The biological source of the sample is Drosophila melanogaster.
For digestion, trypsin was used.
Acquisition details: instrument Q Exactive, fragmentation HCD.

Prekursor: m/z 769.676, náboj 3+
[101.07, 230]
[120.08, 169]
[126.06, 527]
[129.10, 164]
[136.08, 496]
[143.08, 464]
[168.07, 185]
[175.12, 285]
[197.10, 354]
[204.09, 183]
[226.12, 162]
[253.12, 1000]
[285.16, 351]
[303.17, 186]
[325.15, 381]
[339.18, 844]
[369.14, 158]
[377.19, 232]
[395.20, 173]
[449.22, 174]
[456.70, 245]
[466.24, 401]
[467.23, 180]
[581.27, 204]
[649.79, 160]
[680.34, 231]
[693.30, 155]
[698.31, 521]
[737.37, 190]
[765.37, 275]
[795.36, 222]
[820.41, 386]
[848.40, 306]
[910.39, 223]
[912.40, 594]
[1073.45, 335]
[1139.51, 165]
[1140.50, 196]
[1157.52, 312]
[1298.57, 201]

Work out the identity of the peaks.
175.12 y1
466.24 y4
581.27 y5
680.34 y6
795.36 y7
910.39 y8
1073.45 y9
1298.57 y11
649.79 y11^2
698.31 y12^2
765.37 b6
912.40 b7
456.70 b7^2
449.22 y4-17
848.40 b7-64
737.37 a6
101.07 imm Q
136.08 imm Y

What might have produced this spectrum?
* YGRPQYM[Oxidation]PPQYDDVDAYGR (prob. 0.99)

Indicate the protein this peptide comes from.
Uncharacterized protein CG1677 (CG1677, Q0E5N4), residues 646 to 664 (shared; other genes: 1).

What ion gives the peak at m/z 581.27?
m/z: 581.27 | Ion: y5 | Description: the last 5 residues (DAYGR), charge 1+

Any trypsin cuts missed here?
There are none.

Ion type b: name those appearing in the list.
b6 and b7.